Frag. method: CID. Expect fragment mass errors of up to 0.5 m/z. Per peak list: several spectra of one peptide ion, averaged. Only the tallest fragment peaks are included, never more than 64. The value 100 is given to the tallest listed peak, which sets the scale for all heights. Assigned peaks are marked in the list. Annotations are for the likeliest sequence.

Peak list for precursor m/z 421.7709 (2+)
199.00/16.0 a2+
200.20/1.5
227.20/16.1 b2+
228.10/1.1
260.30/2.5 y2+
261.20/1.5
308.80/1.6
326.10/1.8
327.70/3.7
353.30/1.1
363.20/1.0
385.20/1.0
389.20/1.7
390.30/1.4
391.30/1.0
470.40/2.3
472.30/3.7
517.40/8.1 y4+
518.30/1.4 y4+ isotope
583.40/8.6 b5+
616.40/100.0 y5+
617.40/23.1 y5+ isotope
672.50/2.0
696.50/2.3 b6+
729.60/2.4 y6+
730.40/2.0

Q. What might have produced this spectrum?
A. LIVQEIK
Certainty: very high
Close rivals: none in contention